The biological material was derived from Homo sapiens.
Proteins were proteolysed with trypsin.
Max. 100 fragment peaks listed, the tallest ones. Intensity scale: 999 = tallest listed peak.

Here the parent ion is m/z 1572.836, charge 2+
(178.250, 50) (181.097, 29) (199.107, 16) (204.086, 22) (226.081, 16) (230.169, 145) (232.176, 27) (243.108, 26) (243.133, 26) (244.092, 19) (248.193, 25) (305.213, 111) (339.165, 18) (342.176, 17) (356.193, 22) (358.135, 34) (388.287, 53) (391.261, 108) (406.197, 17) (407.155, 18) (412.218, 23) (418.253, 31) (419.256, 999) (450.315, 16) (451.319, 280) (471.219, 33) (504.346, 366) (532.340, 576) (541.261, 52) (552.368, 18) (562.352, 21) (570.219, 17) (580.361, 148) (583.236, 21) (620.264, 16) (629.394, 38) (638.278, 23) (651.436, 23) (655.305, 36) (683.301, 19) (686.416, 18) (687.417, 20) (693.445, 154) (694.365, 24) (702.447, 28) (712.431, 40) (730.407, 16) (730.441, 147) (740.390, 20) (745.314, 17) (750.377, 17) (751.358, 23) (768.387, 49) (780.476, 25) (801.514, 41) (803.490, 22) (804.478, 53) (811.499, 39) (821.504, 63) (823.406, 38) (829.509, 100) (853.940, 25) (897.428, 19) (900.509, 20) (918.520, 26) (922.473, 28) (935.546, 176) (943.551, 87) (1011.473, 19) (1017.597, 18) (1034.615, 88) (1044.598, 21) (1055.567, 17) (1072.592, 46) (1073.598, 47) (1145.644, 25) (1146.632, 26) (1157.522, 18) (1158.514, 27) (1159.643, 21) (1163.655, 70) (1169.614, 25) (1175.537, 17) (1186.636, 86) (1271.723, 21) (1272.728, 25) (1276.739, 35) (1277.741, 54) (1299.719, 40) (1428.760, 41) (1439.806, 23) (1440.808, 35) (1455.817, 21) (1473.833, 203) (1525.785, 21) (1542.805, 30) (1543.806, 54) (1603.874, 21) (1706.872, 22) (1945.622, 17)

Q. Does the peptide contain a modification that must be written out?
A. Yes. The peptide carries the following: a TMTpro tag on the N-terminus and a TMTpro tag on K21.

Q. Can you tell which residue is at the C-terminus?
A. Lysine, symbol K.

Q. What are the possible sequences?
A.
- [+304.2071]-NIPTVNENLENYYLEVNQLEK[+304.2071] (99%)

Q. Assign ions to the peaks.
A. y1 +K[+304.2071] = 451.319, y2 +E = 580.361, y3 +L = 693.445, y4 +Q = 821.504, y5 +N = 935.546, y6 +V = 1034.615, y7 +E = 1163.655, y8 +L = 1276.739, y9 +Y = 1439.806, b1 +[+304.2071]-N = 419.256, b2 +I = 532.340, b3 +P = 629.394, b4 +T = 730.441, b5 +V = 829.509, b6 +N = 943.551, b7 +E = 1072.592, b8 +N = 1186.636, b9 +L = 1299.719, b10 +E = 1428.760, b11 +N = 1542.805, y2-H2O = 562.352, y4-H2O = 803.490, y4-NH3 = 804.478, y5-NH3 = 918.520, y6-NH3 = 1017.597, y7-H2O = 1145.644, y7-NH3 = 1146.632, b4-H2O = 712.431, b5-H2O = 811.499, b7-NH3 = 1055.567, b8-NH3 = 1169.614, b11-NH3 = 1525.785, a1 = 391.261, a2 = 504.346, a4 = 702.447, a5 = 801.514, a7 = 1044.598, a9 = 1271.723, int. PT-H2O = 181.097, int. PT = 199.107, int. NE-H2O = 226.081, int. NQ = 243.108, int. LE = 243.133, int. NE = 244.092, int. VNQ = 342.176, int. NQL = 356.193, int. NEN = 358.135, int. YLE = 406.197, int. ENY = 407.155, int. PTVN = 412.218, int. NENL = 471.219, int. PTVNE = 541.261, int. ENYY = 570.219, int. PTVNEN = 655.305, cleaved tag = 305.213, b7 iso1 = 1073.598, a9 iso1 = 1272.728, y8 iso1 = 1277.741, y9 iso1 = 1440.808, b11 iso1 = 1543.806

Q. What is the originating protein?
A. Lumican (LUM, P51884), residues 268 to 288.

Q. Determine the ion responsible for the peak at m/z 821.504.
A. Peak at m/z 821.504, assigned y4: the last 4 residues (QLEK), charge 1+.

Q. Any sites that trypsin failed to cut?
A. Zero missed sites.